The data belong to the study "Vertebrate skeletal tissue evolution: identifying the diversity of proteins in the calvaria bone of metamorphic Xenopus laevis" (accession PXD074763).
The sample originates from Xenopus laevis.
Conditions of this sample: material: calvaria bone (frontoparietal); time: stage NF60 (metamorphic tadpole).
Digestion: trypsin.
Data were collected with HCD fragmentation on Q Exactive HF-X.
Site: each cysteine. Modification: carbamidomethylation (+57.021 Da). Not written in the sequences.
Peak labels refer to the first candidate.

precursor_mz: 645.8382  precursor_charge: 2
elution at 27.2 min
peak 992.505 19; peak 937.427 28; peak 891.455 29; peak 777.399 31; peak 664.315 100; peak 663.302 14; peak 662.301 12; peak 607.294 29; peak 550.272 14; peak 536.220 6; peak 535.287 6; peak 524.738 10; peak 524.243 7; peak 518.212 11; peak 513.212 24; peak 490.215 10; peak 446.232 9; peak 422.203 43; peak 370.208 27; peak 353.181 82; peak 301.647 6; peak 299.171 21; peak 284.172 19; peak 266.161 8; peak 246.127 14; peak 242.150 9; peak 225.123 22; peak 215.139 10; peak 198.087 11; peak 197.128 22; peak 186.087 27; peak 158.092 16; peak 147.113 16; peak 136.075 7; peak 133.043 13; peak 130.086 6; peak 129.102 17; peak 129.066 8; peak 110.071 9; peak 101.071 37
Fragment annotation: 147.113 -> y1 +K; 891.455 -> y8; 446.232 -> y8^2; 992.505 -> y9 +T; 186.087 -> b2 +NA; 299.171 -> b3 +I; 129.102 -> y1-H2O; 130.086 -> y1-NH3; 158.092 -> a2; 136.075 -> Imm-Y
Assignment: NAITPYGEALNK [very likely, 90%]
Molecular formula: C57H91N15O19 | Theoretical neutral mass: 1289.6616 Da | Share of listed intensity explained: 21% | Bonds covered: 4 of 11 | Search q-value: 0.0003